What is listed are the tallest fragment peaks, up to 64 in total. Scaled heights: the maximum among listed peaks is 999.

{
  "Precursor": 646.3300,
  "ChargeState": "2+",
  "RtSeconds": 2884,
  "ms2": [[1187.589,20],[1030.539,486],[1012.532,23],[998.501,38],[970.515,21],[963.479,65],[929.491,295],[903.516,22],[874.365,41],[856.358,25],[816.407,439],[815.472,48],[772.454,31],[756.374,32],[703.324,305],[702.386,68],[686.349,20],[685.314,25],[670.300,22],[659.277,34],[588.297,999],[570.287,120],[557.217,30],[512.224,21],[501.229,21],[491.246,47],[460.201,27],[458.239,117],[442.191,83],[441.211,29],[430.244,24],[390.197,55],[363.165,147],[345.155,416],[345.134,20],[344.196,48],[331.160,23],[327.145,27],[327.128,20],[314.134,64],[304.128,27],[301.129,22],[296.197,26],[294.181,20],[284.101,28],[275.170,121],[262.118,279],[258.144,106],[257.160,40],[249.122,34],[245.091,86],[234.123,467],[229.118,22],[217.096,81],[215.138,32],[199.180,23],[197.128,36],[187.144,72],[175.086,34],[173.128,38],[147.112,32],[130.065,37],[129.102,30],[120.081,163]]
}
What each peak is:
mz,ion
120.08,imm F
129.10,y1-H2O
147.11,y1
187.14,int. TI-CO
197.13,int. TI-H2O
215.14,int. TI
229.12,int. ID
234.12,a2
245.09,b2-NH3
249.12,int. FT
257.16,y2-H2O
258.14,y2-NH3
262.12,b2
275.17,y2
314.13,int. DPT
345.16,b3-H2O
363.17,b3
390.20,y3
442.19,int. PTDQ
458.24,b4-H2O
491.25,y4
570.29,y5-H2O
588.30,y5
685.31,y6-H2O
686.35,b6-H2O
703.32,y6
816.41,y7
929.49,y8
1012.53,y9-H2O
1030.54,y9
Best hit: NFTIIDPTDQK
Conf.: secure
Calculated mass: 1290.6456 Da
Precursor error: -0.1 ppm
Share of listed intensity explained: 83%
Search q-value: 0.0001
Species: Staphylococcus aureus
Order not shown by the fragments: N1-F2

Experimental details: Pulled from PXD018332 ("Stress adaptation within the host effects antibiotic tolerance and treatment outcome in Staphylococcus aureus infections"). In terms of species, the sample is from Staphylococcus aureus. Recorded for this sample: extract: insoluble protein fraction, trypsin digest. The proteins had been digested by trypsin. Tandem mass spectra were obtained on Q Exactive.